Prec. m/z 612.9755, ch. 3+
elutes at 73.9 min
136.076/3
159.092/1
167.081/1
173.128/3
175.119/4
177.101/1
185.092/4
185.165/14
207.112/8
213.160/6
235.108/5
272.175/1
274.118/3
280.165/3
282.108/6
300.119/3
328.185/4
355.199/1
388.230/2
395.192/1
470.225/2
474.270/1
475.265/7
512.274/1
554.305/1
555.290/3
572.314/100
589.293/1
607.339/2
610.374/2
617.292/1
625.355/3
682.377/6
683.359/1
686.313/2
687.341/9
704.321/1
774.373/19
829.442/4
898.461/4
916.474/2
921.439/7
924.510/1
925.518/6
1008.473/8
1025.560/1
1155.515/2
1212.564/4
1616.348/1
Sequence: LVDPSLGFSFSDPSNVR (prob. 99%)
Modified residues: none
Theoretical neutral mass: 1835.9054 Da
Mass error: -0.4 ppm
Explained intensity: 85%
Backbone bonds with an ion: 13 of 16
Source protein: Indoleamine 2,3-dioxygenase (SMACR_08377, A0A8S8ZL20)
Taxon: Sordaria macrospora
Measured neutral mass: 1835.905 Da
Assigned peaks: 572.314 [y5], 774.373 [y7], 185.165 [a2], 687.341 [y6], 1008.473 [y9], 207.112 [int(FS-CO)], 475.265 [y4], 921.439 [y8], 282.108 [int(DPS-H2O)], 682.377 [b7], 213.160 [b2], 235.108 [int(FS)], 1212.564 [y11], 898.461 [b9-H2O], 185.092 [int(PS)], 175.119 [y1], 328.185 [b3], 829.442 [b8], 625.355 [b6], 555.290 [y5-NH3], 300.119 [int(DPS)], 607.339 [b6-H2O], 916.474 [b9], 388.230 [y3], 554.305 [y5-H2O], 512.274 [b5], 167.081 [int(PS-H2O)], 355.199 [int(PSLG)]

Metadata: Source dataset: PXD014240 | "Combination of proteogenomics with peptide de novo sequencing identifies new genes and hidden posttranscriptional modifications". Biological source: Sordaria macrospora. Conditions of this sample: strain: R19027 (wild type); genotype: wild type; genome: PRJNA391581; material: mycelium; time: 7 days; medium: BMM liquid medium; method: trypsin digestion, pH 8. Proteins were proteolysed with trypsin.